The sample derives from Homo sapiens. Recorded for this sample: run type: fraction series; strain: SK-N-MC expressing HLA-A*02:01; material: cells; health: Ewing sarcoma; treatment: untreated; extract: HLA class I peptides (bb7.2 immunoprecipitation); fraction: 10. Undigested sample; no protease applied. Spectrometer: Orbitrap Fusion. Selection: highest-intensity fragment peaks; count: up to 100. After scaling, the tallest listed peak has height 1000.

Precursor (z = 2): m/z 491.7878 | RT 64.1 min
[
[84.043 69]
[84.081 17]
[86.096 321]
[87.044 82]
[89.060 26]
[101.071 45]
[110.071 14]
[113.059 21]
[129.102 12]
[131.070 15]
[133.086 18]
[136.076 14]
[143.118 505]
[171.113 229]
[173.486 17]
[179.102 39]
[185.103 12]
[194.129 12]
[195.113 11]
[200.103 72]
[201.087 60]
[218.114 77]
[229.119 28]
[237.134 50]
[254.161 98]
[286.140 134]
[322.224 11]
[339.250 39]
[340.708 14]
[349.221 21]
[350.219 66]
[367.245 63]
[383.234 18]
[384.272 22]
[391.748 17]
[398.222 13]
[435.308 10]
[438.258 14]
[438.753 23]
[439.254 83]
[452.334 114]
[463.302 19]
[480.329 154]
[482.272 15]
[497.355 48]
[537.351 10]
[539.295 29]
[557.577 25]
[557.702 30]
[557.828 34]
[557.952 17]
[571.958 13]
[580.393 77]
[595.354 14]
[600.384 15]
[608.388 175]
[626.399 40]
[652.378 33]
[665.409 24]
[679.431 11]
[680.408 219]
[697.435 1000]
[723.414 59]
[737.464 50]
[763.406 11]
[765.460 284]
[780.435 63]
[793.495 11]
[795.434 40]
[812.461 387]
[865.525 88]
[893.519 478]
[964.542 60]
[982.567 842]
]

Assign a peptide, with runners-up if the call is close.
GLDPRLLQA
Estimated confidence: 0.99

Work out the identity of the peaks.
84.043: imm Q-NH3
86.096: imm L/I
101.071: imm Q
143.118: a2
171.113: b2
200.103: y2-H2O
201.087: y2-NH3
218.114: y2
229.119: internal LD
254.161: internal PR
286.140: b3
340.708: y6-NH3 2+
349.221: y6 2+
367.245: internal PRL
383.234: b7 2+
398.222: y7-NH3 2+
438.258: b8-H2O 2+
438.753: b8-NH3 2+
480.329: internal PRLL
482.272: internal LDPR
539.295: b5
600.384: y5
608.388: internal PRLLQ
652.378: b6
680.408: y6-NH3
697.435: y6
737.464: a7
765.460: b7
795.434: y7-NH3
812.461: y7
865.525: a8
893.519: b8
982.567: parent

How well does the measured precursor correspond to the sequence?
The error is +0.3 ppm, given a calculated m/z of 491.7876.

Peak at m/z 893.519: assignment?
m/z 893.519 is labelled b8, which refers to the first 8 residues (GLDPRLLQ), charge 1+.